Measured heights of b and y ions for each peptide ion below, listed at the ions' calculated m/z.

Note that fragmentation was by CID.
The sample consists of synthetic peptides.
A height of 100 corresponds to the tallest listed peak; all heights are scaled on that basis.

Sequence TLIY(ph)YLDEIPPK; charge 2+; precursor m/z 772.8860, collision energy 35
244.166 5 <y2>;
328.223 6 <b3>;
341.218 72 <y3>;
454.302 8 <y4>;
487.763 2 <y8++>;
571.253 14 <b4>;
583.345 6 <y5>;
609.278 8 <y9++>;
665.820 95 <y10++>;
698.372 27 <y6>;
722.362 14 <y11++>;
734.316 16 <b5>;
811.456 9 <y7>;
847.400 16 <b6>;
962.427 7 <b7>;
974.519 18 <y8>;
1091.470 17 <b8>;
1204.554 100 <b9>;
1217.549 36 <y9>;
1301.606 9 <b10>;
1330.633 18 <y10>;
1398.659 5 <b11>

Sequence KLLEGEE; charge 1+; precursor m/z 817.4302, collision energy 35
334.124 6 <y3>;
355.270 16 <b3>;
463.167 9 <y4>;
484.313 33 <b4>;
541.334 16 <b5>;
576.251 36 <y5>;
670.377 100 <b6>;
689.335 21 <y6>